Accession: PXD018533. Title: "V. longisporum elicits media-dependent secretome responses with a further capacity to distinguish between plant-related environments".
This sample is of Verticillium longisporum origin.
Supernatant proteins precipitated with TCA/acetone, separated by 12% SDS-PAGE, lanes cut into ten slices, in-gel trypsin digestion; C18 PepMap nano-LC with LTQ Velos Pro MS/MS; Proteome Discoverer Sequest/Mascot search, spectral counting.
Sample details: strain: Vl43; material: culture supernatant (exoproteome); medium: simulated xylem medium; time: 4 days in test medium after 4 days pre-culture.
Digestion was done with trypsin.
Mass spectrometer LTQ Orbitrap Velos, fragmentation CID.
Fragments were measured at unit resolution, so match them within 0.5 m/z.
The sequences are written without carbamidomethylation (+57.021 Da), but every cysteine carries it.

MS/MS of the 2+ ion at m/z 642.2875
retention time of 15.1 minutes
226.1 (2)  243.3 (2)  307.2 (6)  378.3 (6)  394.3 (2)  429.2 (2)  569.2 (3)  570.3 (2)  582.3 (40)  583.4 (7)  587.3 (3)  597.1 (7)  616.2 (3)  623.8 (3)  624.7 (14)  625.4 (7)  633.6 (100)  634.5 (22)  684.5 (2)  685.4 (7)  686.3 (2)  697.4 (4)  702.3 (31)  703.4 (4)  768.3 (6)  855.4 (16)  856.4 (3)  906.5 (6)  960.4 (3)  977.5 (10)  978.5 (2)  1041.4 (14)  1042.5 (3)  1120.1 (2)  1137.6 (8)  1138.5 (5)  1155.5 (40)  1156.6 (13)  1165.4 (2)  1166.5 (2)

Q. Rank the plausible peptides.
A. KNGESADGFACK
Certainty: confident, 99%
Alternative assignments: none close

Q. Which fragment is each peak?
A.
226.1  b2-NH3
307.2  y2
378.3  y3
429.2  b4
582.3  y5
583.4  y5 isotope
587.3  b6
633.6  p-H2O 2+
685.4  b7-NH3
686.3  b7-NH3 isotope
697.4  y6
702.3  b7
703.4  b7 isotope
768.3  y7
855.4  y8
856.4  y8 isotope
906.5  b9
960.4  b10-NH3
977.5  b10
978.5  b10 isotope
1041.4  y10
1042.5  y10 isotope
1137.6  b11
1155.5  y11
1156.6  y11 isotope

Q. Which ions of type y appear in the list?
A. y2, y3, y5, y6, y7, y8, y10 and y11.

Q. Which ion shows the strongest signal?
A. The peak at m/z 633.6 is p-H2O 2+: the whole peptide after loss of water.